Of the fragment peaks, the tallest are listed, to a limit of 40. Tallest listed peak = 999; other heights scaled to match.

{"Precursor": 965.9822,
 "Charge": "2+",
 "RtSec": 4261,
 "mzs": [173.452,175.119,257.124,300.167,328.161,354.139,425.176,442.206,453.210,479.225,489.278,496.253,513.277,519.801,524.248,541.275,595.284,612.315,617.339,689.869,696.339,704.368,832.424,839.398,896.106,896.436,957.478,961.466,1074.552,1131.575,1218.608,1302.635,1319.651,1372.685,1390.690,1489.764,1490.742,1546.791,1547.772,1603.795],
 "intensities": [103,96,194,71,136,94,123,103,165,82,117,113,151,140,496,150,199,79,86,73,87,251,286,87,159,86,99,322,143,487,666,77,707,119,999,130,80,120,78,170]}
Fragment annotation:
- y(1), 175.119
- b(3), 257.124
- a(4), 300.167
- b(4), 328.161
- b(6)-NH3, 425.176
- b(6), 442.206
- y(4), 489.278
- a(7), 513.277
- b(7)-NH3, 524.248
- b(7), 541.275
- b(8)-NH3, 595.284
- b(8), 612.315
- y(5), 617.339
- b(9)-NH3, 696.339
- y(6), 704.368
- y(7), 832.424
- b(11)-H2O, 839.398
- p-NH3++, 957.478
- y(8), 961.466
- y(9), 1074.552
- y(10), 1131.575
- y(11), 1218.608
- y(12)-NH3, 1302.635
- y(12), 1319.651
- y(13)-H2O, 1372.685
- y(13), 1390.690
- y(14), 1489.764
- y(15), 1546.791
- y(16), 1603.795
Top candidate: AANAGGVATSGLEQSQNSLR
Confidence: 0.99
Modified residues: none
Calculated monoisotopic mass: 1929.9504 Da
Intensity explained: 85%
Source protein: Glutamate dehydrogenase (CLOSTASPAR_00321, C0CTM3)
Location: 367-386
Organism: [Clostridium] asparagiforme
Residues whose order the peaks leave open: A1-N3, N17-L19

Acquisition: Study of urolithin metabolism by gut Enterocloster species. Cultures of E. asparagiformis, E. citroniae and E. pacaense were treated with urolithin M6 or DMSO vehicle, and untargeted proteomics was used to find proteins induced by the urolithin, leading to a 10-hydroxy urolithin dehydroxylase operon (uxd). The digestion used trypsin. The measurements were made on Orbitrap Fusion.